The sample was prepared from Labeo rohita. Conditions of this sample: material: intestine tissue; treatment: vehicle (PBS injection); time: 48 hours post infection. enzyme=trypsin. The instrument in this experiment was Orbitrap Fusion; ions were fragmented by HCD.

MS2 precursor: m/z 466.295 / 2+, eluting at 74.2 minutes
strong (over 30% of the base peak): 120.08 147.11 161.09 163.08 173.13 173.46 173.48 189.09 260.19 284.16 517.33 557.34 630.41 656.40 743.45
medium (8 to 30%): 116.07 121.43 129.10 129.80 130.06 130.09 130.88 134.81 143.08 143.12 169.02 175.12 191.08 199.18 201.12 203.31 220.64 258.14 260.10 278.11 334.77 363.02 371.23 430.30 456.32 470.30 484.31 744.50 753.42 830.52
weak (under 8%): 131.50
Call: TSLLSGLLK (99%)
Mods: none | Theoretical neutral mass: 930.5750 Da | Share of listed intensity explained: 35% | Cleavages seen: 7 of 8 | Neutral mass: 930.575 Da
Matched peaks: 147.11 y1 +K, 260.19 y2 +L, 430.30 y4 +GL, 517.33 y5 +S, 630.41 y6 +L, 830.52 y8 +SL, 189.09 b2 +TS, 129.10 y1-H2O, 130.09 y1-NH3, 284.16 b3-H2O, 161.09 a2, 258.14 internal-LSG, 371.23 internal-LLSG